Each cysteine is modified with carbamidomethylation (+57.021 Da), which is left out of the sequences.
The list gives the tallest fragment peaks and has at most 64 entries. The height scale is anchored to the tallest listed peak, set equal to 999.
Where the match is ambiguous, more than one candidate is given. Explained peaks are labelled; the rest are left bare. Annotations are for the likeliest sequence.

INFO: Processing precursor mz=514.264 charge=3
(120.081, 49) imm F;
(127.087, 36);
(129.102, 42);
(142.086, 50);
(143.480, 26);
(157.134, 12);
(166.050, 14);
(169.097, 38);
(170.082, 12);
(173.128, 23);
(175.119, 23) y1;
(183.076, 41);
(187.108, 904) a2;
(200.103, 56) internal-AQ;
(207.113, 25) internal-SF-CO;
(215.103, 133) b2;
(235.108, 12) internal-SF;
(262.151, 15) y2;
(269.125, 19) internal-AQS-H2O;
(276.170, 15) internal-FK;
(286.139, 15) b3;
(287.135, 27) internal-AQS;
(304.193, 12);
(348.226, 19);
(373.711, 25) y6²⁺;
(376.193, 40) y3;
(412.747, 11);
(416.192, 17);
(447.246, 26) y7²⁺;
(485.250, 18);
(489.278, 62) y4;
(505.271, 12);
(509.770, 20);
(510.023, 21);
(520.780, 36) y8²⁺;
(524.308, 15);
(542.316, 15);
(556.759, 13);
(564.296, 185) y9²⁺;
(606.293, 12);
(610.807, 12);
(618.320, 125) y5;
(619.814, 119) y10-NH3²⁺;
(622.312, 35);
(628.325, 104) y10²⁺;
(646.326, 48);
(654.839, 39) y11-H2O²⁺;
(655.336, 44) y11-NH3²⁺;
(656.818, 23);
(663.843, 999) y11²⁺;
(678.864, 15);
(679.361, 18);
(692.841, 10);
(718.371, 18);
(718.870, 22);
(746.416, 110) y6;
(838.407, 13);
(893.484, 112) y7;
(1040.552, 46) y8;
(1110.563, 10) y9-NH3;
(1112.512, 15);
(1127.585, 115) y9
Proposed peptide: DVAQSFFKELNSR (firm, 99%)
Calculated monoisotopic mass: 1539.7682 Da; Cleavages seen: 11 of 12; Protein's organism: Caenorhabditis elegans; Observed mass: 1539.770 Da; Order not shown by the fragments: D1-V2

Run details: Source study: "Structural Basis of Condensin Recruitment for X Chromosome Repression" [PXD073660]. The sample material stems from Caenorhabditis elegans. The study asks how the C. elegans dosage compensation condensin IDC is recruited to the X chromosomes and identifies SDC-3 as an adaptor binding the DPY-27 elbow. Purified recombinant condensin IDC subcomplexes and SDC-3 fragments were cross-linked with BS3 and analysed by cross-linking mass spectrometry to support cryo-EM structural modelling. Sample conditions: treatment: BS3 cross-linking; dose: 0.5 mM BS3; extract: in-gel trypsin digest of cross-linked bands. The enzyme used for digestion was trypsin. The measurements were made on Orbitrap Ascend.